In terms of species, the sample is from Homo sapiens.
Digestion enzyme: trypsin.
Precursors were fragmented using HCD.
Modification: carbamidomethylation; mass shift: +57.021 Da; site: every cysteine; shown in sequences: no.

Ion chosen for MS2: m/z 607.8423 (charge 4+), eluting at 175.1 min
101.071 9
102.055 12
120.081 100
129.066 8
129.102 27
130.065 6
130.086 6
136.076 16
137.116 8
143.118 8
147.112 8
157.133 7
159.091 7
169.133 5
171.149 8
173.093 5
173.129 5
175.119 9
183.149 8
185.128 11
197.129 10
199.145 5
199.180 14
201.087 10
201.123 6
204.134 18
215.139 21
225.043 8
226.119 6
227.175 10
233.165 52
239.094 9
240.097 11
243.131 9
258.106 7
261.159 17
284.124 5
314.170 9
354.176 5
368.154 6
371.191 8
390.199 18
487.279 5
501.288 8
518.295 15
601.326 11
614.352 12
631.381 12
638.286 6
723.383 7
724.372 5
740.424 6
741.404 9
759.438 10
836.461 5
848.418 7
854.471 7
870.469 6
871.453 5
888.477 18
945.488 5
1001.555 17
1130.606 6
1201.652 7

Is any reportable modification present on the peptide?
Yes. Reportable: deamidation on Q19.

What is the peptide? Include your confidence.
FLEQQNKILLAELEQLKGQ[+0.9840]GK
Assignment confidence: 0.99

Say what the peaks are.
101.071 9 imm(Q)
102.055 12 imm(E)
120.081 100 imm(F)
129.066 8 unassigned
129.102 27 y1-18
130.065 6 unassigned
130.086 6 y1-17
136.076 16 unassigned
137.116 8 unassigned
143.118 8 unassigned
147.112 8 y1
157.133 7 internal-LA-28
159.091 7 unassigned
169.133 5 unassigned
171.149 8 unassigned
173.093 5 internal-AE-28
173.129 5 unassigned
175.119 9 unassigned
183.149 8 unassigned
185.128 11 internal-LA
197.129 10 unassigned
199.145 5 unassigned
199.180 14 internal-IL-28
201.087 10 internal-AE
201.123 6 unassigned
204.134 18 y2
215.139 21 unassigned
225.043 8 unassigned
226.119 6 unassigned
227.175 10 internal-IL
233.165 52 a2
239.094 9 unassigned
240.097 11 unassigned
243.131 9 unassigned
258.106 7 unassigned
261.159 17 b2
284.124 5 unassigned
314.170 9 internal-LAE
354.176 5 unassigned
368.154 6 unassigned
371.191 8 internal-LEQ
390.199 18 b3
487.279 5 unassigned
501.288 8 y9^2
518.295 15 y5
601.326 11 y11^2
614.352 12 b10^2
631.381 12 y6
638.286 6 unassigned
723.383 7 unassigned
724.372 5 unassigned
740.424 6 unassigned
741.404 9 unassigned
759.438 10 y7
836.461 5 unassigned
848.418 7 unassigned
854.471 7 unassigned
870.469 6 y8-18
871.453 5 y8-17
888.477 18 y8
945.488 5 unassigned
1001.555 17 b8
1130.606 6 y10
1201.652 7 y11

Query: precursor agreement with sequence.
Compared with the calculated m/z (607.8416), the error amounts to +1.1 ppm.

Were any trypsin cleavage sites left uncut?
Yes; the enzyme missed 2, after K7 and K17.

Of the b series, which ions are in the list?
b2, b3, b8 and b10.